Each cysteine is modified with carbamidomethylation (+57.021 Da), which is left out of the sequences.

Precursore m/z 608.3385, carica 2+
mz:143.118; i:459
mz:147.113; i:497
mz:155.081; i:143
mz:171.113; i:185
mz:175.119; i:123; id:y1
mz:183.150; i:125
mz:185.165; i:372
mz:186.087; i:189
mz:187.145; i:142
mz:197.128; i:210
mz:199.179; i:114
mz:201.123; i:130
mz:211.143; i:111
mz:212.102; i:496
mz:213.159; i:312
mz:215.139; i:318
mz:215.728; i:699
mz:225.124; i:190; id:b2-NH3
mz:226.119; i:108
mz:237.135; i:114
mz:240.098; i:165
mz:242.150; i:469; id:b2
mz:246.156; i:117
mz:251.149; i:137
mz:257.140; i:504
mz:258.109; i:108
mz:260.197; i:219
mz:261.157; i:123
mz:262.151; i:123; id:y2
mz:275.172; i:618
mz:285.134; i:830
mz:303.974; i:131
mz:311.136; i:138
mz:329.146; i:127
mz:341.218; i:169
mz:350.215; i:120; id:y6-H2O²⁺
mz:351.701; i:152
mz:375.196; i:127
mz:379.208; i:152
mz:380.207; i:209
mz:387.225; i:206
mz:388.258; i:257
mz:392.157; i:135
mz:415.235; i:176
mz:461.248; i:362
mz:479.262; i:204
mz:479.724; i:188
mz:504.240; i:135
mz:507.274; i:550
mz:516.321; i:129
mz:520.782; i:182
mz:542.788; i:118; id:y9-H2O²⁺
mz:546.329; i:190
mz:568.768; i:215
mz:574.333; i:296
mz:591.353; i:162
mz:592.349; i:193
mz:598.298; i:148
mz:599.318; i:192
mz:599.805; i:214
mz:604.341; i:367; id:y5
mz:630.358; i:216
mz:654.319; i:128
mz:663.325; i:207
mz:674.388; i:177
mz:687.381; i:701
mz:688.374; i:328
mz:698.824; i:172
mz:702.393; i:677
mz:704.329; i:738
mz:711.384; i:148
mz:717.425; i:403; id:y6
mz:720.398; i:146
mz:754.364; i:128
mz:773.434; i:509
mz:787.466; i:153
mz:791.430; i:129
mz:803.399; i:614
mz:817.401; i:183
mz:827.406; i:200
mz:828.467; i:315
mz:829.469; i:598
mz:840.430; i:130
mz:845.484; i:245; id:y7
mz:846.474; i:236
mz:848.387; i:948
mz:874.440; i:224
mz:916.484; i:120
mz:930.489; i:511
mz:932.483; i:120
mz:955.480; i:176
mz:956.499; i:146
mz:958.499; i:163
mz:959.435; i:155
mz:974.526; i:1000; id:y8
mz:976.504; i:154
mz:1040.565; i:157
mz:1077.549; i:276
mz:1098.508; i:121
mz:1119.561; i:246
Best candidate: LQEQLTQLSR
How sure: 0.90
Alternatives: none found
Modified residues: none
Elemental formula: C51H90N16O18
Calculated mass: 1214.6619 Da
Mass error: +0.4 ppm
Share of listed intensity explained: 12%
Bonds covered: 6 of 9
Protein match: Ciliary rootlet coiled-coil, rootletin (CROCC, E1BBS9)
Neutral mass: 1214.662 Da
Probably co-isolated: HFLEAIENNK, 2+, precursor 607.81. Ions: y1 147.11, y2 261.16, b2 285.13, y3 375.20, y4 504.24, b5 598.30, b6 711.38, y7 817.40, b7 840.43, y8 930.49

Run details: The biological material was derived from Bos taurus. Sample details: material: testes parenchyma. Proteolysis was carried out with trypsin. Instrument used: Q Exactive. Fragmentation used: HCD.